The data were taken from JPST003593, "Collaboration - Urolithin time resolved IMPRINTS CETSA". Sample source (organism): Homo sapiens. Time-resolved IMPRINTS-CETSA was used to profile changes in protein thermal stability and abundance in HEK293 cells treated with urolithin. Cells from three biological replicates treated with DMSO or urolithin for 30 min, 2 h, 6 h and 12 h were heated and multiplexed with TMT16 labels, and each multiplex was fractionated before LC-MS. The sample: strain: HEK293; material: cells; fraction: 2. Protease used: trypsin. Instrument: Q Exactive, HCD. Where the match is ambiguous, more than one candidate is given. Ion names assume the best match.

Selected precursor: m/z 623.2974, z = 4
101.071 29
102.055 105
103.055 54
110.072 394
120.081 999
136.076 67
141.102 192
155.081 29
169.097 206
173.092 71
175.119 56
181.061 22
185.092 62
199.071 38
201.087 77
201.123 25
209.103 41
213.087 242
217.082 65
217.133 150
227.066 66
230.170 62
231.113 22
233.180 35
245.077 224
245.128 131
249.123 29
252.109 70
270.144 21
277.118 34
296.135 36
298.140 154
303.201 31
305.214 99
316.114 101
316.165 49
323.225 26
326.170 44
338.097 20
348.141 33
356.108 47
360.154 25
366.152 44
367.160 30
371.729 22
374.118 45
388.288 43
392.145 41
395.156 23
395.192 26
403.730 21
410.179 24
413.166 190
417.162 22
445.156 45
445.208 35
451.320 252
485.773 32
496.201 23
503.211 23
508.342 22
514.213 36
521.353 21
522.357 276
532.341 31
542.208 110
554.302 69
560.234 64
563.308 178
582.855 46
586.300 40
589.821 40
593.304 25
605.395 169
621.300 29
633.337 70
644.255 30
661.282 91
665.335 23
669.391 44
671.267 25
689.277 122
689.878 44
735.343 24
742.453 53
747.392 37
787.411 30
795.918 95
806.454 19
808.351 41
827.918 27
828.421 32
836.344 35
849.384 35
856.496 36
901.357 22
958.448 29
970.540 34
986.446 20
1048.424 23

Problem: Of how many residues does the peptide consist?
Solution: The peptide has 19 residues.

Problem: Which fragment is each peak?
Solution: y1 +K(+304.21) at 451.320, y2 +A at 522.357, y3 +M(+15.99) at 669.391, y4 +H at 806.454, y4^2 at 403.730, y7^2 +HNN at 586.300, y9^2 +SA at 665.335, y12^2 +PDL at 827.918, b2 +FP at 245.128, b3 +A at 316.165, b4 +E at 445.208, b5 +D at 560.234, b6 +E at 689.277, b7 +F at 836.344, b9 +PD at 1048.424, y3-CH4SO at 605.395, y4-CH4SO at 742.453, y4-CH4SO^2 at 371.729, y5-CH4SO at 856.496, y6-CH4SO at 970.540, y7-CH4SO^2 at 554.302, y9-CH4SO^2 at 633.337, y12-CH4SO^2 at 795.918, b6-H2O at 671.267, a2 at 217.133, a6 at 661.282, a7 at 808.351, SAH internal at 296.135, PAE internal at 298.140, AED internal at 316.114, PDL internal at 326.170, EDE-H2O internal at 356.108, FPD internal at 360.154, HNN internal at 366.152, EDE internal at 374.118, DEF internal at 392.145, SAHN internal at 410.179, PAED internal at 413.166, AEDE internal at 445.156, HNNH internal at 503.211, PAEDE internal at 542.208, PDLSAH internal at 621.300, immonium E at 102.055, immonium H at 110.072, immonium F at 120.081, intact tag at 305.214, y12^2 iso1 at 828.421

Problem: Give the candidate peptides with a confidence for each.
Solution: FPAEDEFPDLSAHNNHM(+15.99)AK(+304.21) [99%]

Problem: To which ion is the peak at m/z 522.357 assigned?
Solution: The ion at m/z 522.357 is y2, corresponding to the last 2 residues (AK), charge 1+.